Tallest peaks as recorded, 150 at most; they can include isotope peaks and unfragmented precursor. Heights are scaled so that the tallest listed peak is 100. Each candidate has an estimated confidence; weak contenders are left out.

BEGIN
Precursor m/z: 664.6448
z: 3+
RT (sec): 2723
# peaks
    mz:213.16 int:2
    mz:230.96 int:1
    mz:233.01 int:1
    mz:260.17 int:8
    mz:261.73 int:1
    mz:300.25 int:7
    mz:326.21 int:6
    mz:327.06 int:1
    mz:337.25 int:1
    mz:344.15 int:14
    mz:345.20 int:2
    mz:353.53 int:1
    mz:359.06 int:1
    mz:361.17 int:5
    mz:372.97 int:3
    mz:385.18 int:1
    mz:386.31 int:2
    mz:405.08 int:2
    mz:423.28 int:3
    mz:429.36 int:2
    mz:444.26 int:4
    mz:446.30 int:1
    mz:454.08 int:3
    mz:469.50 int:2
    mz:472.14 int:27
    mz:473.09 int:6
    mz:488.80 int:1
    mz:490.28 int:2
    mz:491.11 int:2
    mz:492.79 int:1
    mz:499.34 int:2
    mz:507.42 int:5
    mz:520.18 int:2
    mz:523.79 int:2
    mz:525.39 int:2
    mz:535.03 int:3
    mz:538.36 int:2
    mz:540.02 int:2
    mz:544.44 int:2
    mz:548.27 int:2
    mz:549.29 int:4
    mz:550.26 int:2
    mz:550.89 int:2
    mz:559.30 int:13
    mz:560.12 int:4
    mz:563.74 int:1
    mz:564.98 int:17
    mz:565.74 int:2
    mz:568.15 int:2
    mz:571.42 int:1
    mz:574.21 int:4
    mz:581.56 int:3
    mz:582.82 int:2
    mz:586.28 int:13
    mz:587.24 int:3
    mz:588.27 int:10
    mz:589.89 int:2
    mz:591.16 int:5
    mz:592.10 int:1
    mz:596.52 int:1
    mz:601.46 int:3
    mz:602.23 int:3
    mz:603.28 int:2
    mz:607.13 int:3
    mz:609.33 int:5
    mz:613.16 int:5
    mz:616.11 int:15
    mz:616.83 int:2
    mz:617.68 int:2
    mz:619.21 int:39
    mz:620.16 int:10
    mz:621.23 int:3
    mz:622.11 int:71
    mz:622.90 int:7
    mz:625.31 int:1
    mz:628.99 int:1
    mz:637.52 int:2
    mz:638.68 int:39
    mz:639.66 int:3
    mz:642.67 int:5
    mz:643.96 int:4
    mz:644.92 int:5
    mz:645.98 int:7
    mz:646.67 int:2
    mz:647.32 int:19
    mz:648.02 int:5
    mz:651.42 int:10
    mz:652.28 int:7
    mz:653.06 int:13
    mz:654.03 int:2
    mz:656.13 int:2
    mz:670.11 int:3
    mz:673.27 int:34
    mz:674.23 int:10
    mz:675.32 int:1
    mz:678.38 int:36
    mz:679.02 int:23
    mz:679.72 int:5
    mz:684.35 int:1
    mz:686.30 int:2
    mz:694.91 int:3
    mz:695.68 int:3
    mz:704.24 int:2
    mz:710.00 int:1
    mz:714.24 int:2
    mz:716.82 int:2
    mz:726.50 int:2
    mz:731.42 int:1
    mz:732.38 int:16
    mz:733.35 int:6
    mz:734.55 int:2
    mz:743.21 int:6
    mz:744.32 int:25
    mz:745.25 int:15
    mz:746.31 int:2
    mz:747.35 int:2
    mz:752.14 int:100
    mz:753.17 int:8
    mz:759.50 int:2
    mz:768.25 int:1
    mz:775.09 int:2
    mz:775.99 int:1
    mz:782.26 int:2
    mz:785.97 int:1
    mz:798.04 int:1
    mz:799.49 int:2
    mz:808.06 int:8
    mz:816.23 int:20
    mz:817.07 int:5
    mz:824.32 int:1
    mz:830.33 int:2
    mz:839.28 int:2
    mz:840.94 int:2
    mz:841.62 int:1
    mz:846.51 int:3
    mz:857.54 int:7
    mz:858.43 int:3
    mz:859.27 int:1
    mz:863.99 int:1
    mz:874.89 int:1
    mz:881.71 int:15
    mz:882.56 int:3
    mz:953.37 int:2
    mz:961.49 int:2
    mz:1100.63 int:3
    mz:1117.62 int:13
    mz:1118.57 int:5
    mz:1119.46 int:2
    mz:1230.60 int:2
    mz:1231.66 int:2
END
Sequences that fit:
* ETMQFLNDRLASYM[Oxidation]EK (very high)
Mods: oxidation on M14; Chemical formula: C85H134N22O29S2; Backbone bonds with an ion: 12 of 15; Observed mass: 1990.913 Da; Residues whose order the peaks leave open: E1-T2, M14-K16
Matched peaks: 344.15 is b3-18, 423.28 is y3, 472.14 is b4-18, 507.42 is y8(2+), 559.30 is b9-18(2+), 564.98 is y9(2+), 586.28 is y4, 587.24 is y4 M+1, 588.27 is y14(3+), 619.21 is b5-18, 620.16 is b5-18 M+1, 622.11 is y10(2+), 651.42 is b11-18(2+), 673.27 is y5, 674.23 is y5 M+1, 678.38 is y11(2+), 732.38 is b6-18, 744.32 is y6, 745.25 is y6 M+1, 752.14 is y12(2+), 816.23 is y13(2+), 857.54 is y7, 858.43 is y7 M+1, 881.71 is y14(2+), 1117.62 is b9-18, 1118.57 is b9-18 M+1

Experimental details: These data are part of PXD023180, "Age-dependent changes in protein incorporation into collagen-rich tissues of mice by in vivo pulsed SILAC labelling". Organism(s): Mus musculus. Sample details: treatment: pulsed SILAC heavy lysine diet. Proteolysis was carried out with trypsin. Note that fragmentation was by CID. Fragments were measured at unit resolution, so match them within 0.5 m/z.